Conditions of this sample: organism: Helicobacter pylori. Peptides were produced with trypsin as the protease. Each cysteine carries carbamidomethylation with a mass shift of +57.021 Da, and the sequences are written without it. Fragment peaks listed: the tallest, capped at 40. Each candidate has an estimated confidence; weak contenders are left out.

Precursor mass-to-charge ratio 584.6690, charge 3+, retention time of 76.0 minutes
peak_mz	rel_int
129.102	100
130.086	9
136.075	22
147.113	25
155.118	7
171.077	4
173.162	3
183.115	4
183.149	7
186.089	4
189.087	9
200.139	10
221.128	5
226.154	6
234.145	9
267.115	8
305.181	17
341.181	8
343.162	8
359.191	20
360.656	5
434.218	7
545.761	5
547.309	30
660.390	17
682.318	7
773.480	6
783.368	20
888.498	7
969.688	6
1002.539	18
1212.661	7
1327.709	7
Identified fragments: 129.10: y1-H2O | 130.09: y1-NH3 | 147.11: y1 | 183.12: b2-NH3 | 200.14: b2 | 226.15: internal-PK | 234.15: y2 | 305.18: y3 | 341.18: internal-PKD | 343.16: internal-IND | 434.22: y4 | 547.31: y5 | 660.39: y6 | 773.48: y7 | 888.50: y8 | 1002.54: y9 | 1212.66: y11 | 1327.71: y12
Best candidate: KAPKDPINDLLIEASK
Est. probability: 0.99
Other contenders: none
PTMs: none
Molecular formula: C78H134N20O25
Theoretical neutral mass: 1750.9829 Da
Precursor error: +1.3 ppm
Matched intensity: 69%
Backbone bonds with an ion: 12 of 15
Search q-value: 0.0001
From protein: Glyceraldehyde-3-phosphate dehydrogenase (gapA, P55971)
Species: Helicobacter pylori
Precursor neutral mass: 1750.985 Da